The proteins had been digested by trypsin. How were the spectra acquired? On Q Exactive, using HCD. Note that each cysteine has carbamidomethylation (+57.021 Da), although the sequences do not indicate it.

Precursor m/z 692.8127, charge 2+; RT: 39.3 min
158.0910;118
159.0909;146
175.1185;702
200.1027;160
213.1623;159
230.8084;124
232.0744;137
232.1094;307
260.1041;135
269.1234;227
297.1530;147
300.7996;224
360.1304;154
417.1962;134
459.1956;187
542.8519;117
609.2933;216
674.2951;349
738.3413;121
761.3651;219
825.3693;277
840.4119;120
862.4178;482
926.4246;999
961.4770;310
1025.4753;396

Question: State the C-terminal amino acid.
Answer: R, arginine.

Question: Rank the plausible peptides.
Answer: AGACVTSESTVM[Oxidation]R 99%

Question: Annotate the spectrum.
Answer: 158.09 = y1-NH3, 175.12 = y1, 200.10 = b3, 232.07 = internal AC, 232.11 = internal CV-CO, 260.10 = internal CV, 360.13 = b4, 417.20 = internal VTSE, 459.20 = b5, 609.29 = y5, 738.34 = y6, 825.37 = y7, 862.42 = y8-CH4SO, 926.42 = y8, 1025.48 = y9

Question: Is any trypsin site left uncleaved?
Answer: No.

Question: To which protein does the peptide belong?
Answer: Selenoprotein O (Selenoo, B2GVA1), residues 217 to 229 (not unique: other genes encoding it, 1).